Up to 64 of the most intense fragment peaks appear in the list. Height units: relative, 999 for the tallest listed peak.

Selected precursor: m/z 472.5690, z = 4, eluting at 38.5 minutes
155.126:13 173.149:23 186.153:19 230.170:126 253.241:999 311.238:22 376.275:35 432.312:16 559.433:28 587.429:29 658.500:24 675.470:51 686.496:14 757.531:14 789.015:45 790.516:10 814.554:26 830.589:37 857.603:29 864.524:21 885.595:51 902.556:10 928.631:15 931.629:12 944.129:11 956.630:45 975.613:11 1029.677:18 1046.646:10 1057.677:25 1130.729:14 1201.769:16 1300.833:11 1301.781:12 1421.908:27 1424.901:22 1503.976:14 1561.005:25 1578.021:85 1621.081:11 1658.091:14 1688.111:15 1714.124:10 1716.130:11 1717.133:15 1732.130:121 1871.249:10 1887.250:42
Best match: (+229.16)-K(+229.16)VAGAATPK(+229.16)K(+229.16) (99%)
Modifications: a TMT 6/10/11-plex tag on the N-terminus, a TMT 6/10/11-plex tag on K1, a TMT 6/10/11-plex tag on K9 and a TMT 6/10/11-plex tag on K10
Calculated mass: 1886.2488 Da
Mass error: -1.0 ppm
Backbone bonds with an ion: 8 of 9
Protein: Histone H1.3 (H1-3, P16402)
Protein positions: 141-150
Species: Homo sapiens
Precursor neutral mass: 1886.247 Da
Order taken from the database: P8-K9
Fragment ions:
230.170 → intact tag
376.275 → y1
559.433 → a1
587.429 → b1
658.500 → a2
686.496 → b2
757.531 → b3
814.554 → b4
830.589 → y3
857.603 → a5
885.595 → b5
928.631 → a6
931.629 → y4
944.129 → prec²⁺
956.630 → b6
1029.677 → a7
1057.677 → b7
1130.729 → y7
1201.769 → y8
1300.833 → y9
1887.250 → prec

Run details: Sample origin: Homo sapiens. Sample details: material: colon tissue (tumor and matched normal adjacent tissue); clinical group: colorectal cancer patient; extract: MHC class I immunoprecipitation (W6/32); tmt channels: normal adjacent tissue (126) and tumor (127N). Digestion enzyme: trypsin. MS instrument: Orbitrap Exploris 480.